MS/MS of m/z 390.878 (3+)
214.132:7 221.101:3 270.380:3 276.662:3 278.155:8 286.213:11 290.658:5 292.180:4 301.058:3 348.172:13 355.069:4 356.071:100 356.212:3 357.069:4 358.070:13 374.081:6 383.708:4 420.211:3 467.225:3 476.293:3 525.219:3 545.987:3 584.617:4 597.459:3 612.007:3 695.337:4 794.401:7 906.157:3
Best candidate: K[+72.0211]IEHDVVMK
ID confidence: favoured
Precursor neutral mass: 1169.612 Da
Peak annotations: y2+ = 278.155, y4+ = 476.293, b4++ = 290.658, b5+ = 695.337, b5++ = 348.172, b6+ = 794.401, y7-H2O++ = 420.211, a2+ = 286.213

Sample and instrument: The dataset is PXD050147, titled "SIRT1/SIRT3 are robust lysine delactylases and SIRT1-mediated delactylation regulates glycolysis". Species of origin: Homo sapiens. Experimental condition: strain: HepG2; material: cells; health: hepatoblastoma; genotype: SIRT1 knockout; extract: lysine lactylation peptide enrichment (pan anti-Kla). Digestion enzyme: trypsin. Which instrument and fragmentation? Q Exactive HF and HCD.